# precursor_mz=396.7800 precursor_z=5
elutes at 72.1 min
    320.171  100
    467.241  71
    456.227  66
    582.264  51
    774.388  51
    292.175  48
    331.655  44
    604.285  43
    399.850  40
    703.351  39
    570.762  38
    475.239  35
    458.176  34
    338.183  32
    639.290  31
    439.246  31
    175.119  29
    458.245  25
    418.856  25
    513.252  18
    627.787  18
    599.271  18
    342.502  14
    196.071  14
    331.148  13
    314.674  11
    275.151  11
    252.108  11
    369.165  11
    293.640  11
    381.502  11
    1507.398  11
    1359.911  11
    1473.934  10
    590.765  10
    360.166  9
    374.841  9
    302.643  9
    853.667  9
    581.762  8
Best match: RYFDGSGGN(deam)NHAVEHYR
Match confidence: fairly confident, 90%
Could also be: RYFDGSGGNN(deam)HAVEHYR, doubtful, 10%
Elemental formula: C85H118N28O28; Monoisotopic mass: 1978.8670 Da; Backbone bonds with an ion: 15 of 16; Protein match: Ubiquitin carboxyl-terminal hydrolase 5 (USP5, P45974); Residues: 222-238; Neutral mass: 1978.864 Da; Order taken from the database: R1-Y2
Peak identities (top candidate):
175.119  y1
252.108  internal-NH
292.175  a2
293.640  y4-H2O++
302.643  y4++
320.171  b2
338.183  y2
342.502  y8+++
399.850  y10+++
418.856  y11+++
439.246  a3
456.227  y7++
467.241  b3
475.239  y3
513.252  y8++
570.762  y9++
582.264  b4
590.765  y10-NH3++
599.271  y10++
604.285  y4
627.787  y11++
639.290  b5
703.351  y5
774.388  y6

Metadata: Material from Homo sapiens was analysed. Recorded for this sample: strain: U2OS; material: whole cell lysate; method: SILAC (light vs heavy arginine), Q Exactive Top10 DDA. Enzyme: trypsin. Fragmentation: HCD.